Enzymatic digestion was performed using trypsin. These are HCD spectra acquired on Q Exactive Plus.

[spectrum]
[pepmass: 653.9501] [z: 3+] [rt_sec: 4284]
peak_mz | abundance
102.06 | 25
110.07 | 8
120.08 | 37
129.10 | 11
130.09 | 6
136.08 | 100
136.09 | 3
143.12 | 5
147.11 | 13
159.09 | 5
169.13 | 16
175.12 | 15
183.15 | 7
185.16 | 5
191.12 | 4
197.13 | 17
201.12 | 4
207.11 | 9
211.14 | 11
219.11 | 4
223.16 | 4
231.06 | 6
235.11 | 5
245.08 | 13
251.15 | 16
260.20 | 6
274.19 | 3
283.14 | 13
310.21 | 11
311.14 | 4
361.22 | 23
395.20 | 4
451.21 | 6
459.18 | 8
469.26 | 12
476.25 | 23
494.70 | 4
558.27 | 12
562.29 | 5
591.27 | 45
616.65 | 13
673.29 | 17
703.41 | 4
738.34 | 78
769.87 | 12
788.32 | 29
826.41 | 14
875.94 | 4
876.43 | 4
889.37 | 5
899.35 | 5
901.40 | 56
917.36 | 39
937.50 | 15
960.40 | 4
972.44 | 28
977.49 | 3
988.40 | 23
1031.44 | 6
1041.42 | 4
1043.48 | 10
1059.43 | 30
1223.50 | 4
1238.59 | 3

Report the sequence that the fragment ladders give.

For the precursor at m/z 653.9501 in charge state 3+, the neutral mass is 1958.828 Da.

y series read C-terminus first; origin at water plus a proton (19.018):
y1 175.12: +156.10 = R
y2 274.19: +99.07 = V
y3 361.22: +87.03 = S
y4 476.25: +115.03 = D
y5 591.27: +115.02 = D
y6 738.34: +147.07 = F
y7 901.40: +163.06 = Y
y8 972.44: +71.04 = A
y9 1043.48: +71.04 = A
Remainder from the last y ion to MH+: 916.36 = a gap that this step does not resolve

b ladder (N-terminus first), start = proton (1.007):
b2 251.15: +250.14 = a gap, perhaps H + L/I
b4 395.20: +144.05 = a gap, perhaps G + S
b5 558.27: +163.07 = Y
b6 673.29: +115.02 = D
b7 788.32: +115.03 = D
b8 917.36: +129.04 = E
b9 988.40: +71.04 = A
b10 1059.43: +71.03 = A

Together the steps give [250.14][144.05]YDDEAAYFDDSVR, with each open stretch written as its mass.

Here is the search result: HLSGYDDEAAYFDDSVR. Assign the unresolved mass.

Gap 250.14 -> HL (250.143)
Gap 144.05 -> SG (144.053)
Calculated mass 1958.828 Da; observed 1958.828 Da.

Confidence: very strong, 99%
Peak assignments:
mz,ion
102.06,immonium E
110.07,immonium H
120.08,immonium F
136.08,immonium Y
175.12,y1+
201.12,int LS
207.11,int AY-CO
223.16,a2+
231.06,int DD
235.11,int AY
245.08,int DE
251.15,b2+
274.19,y2+
283.14,int YF-CO
311.14,int YF
361.22,y3+
395.20,b4+
451.21,y7++
459.18,b8++
476.25,y4+
494.70,b9++
558.27,b5+
591.27,y5+
673.29,b6+
738.34,y6+
788.32,b7+
889.37,a8+
899.35,b8-H2O+
901.40,y7+
917.36,b8+
960.40,a9+
972.44,y8+
988.40,b9+
1031.44,a10+
1041.42,b10-H2O+
1043.48,y9+
1059.43,b10+